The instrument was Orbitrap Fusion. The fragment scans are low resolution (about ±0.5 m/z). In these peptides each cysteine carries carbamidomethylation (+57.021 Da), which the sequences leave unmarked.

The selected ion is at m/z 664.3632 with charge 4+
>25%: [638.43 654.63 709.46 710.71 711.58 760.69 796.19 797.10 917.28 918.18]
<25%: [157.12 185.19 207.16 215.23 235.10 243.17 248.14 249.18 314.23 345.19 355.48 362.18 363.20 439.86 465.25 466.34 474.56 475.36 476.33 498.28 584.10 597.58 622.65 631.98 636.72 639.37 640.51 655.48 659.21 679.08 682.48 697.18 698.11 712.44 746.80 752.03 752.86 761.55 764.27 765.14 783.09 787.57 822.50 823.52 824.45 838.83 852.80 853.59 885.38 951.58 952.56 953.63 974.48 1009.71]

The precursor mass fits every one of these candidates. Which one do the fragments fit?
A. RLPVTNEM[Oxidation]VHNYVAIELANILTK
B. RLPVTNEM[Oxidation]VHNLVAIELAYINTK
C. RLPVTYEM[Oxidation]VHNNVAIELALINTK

Pick B, RLPVTNEM[Oxidation]VHNLVAIELAYINTK. Match counts for b and y ions: 9 for A, 20 for B and 9 for C.

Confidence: high, 99%
Peak assignments: 248.14 y2; 345.19 y3-NH3; 362.18 y3; 466.34 b4; 475.36 y4; 638.43 y5; 654.63 b11++; 709.46 y6; 710.71 b12++; 760.69 b13++; 796.19 b14++; 822.50 y7; 852.80 b15++; 917.28 b16++; 951.58 y8